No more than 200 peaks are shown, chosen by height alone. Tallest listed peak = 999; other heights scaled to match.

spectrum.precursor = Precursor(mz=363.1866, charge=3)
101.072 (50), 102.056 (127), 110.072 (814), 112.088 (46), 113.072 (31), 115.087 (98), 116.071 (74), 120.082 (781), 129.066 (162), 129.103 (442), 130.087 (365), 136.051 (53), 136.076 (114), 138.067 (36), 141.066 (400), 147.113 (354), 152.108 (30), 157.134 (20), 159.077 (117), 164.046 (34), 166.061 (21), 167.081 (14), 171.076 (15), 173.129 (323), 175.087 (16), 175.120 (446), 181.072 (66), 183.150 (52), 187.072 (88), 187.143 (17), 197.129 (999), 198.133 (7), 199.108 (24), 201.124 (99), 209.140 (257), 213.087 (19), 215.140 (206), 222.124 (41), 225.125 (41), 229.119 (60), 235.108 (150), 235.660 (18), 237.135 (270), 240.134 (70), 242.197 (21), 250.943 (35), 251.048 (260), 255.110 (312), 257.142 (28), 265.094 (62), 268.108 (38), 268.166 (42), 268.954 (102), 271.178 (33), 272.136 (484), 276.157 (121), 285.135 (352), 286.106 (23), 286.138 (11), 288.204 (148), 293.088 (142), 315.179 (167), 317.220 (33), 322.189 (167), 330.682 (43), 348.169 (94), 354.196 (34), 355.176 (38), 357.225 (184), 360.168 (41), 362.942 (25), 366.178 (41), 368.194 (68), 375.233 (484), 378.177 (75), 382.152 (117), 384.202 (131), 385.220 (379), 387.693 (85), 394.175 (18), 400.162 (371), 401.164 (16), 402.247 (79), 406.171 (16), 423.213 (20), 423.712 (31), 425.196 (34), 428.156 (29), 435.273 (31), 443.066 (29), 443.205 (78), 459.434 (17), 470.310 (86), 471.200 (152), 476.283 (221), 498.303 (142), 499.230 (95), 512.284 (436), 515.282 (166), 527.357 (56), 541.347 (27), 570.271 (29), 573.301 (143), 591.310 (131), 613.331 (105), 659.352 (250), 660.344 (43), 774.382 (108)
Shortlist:
#1 ELADFHVEK, probability 99%
Formula: C49H74N12O16; Theoretical neutral mass: 1086.5346 Da; Mass error: +3.1 ppm; Protein match: Tetratricopeptide repeat protein (FUT82_15070, A0A0B7GWD4); Position in protein: 331-339; Residues whose order the peaks leave open: E1-L2, H6-V7
Peak annotations:
102.056	a(1)
110.072	H immonium
120.082	F immonium
129.103	y(1)-H2O
130.087	y(1)-NH3
147.113	y(1)
215.140	a(2)
225.125	b(2)-H2O
276.157	y(2)
348.169	int(HVE-H2O)
366.178	int(HVE)
384.202	int(FHV)
387.693	y(6)++
400.162	int(DFH)
401.164	int(DFH) iso1
423.213	y(7)++
471.200	int(ADFH)
499.230	int(DFHV)
512.284	y(4)
659.352	y(5)
774.382	y(6)

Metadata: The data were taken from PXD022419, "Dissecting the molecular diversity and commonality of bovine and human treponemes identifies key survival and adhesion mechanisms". The sample: material: cell pellet. Digestion was done with trypsin. Source instrument: Q Exactive.